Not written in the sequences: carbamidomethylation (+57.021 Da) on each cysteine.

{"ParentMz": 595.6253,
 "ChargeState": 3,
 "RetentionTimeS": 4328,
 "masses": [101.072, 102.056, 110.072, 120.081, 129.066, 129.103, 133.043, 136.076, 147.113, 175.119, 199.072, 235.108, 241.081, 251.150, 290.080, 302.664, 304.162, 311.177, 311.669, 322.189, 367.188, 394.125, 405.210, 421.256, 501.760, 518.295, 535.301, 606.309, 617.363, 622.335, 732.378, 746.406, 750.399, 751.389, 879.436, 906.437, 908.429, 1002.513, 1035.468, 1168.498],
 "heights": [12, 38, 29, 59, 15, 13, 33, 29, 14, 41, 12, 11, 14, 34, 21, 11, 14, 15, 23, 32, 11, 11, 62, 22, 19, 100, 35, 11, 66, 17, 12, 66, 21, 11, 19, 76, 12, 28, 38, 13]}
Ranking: {"LHAVNSQECEVLTER": "99%"}
Elemental formula: C73H121N23O27S; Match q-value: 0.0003; From protein: Enoyl-CoA delta isomerase 2 (ECI2, A0A8V0YAB8); Location: 367-381; Order not fixed by the main ion series: L1-H2
Fragment assignments:
- 518.30: y4+
- 906.44: y7+
- 617.36: y5+
- 746.41: y6+
- 405.21: y3+
- 175.12: y1+
- 1035.47: y8+
- 102.06: imm. E
- 535.30: b5+
- 251.15: b2+
- 133.04: imm. C(cam)
- 322.19: b3+
- 110.07: imm. H
- 311.67: b6++
- 421.26: b4+
- 750.40: b7+
- 290.08: EC internal
- 879.44: b8+
- 622.34: b6+
- 304.16: y2+
- 1168.50: b10+
- 732.38: b7-H2O+
- 101.07: imm. Q
- 302.66: b6-H2O++
- 367.19: b7-NH3++

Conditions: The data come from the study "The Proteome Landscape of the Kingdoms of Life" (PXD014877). Automated in-StageTip (PreOmics iST) lysis, reduction and alkylation at 95 °C, trypsin/LysC digestion; eukaryotic peptides fractionated into 8 high-pH reversed-phase fractions; nanoLC on uPAC micropillar columns, label-free DDA on Q Exactive HF-X. Experimental condition: organism: Gallus gallus; fraction: high-pH fraction 7. Digested with trypsin. The fragments were produced by HCD.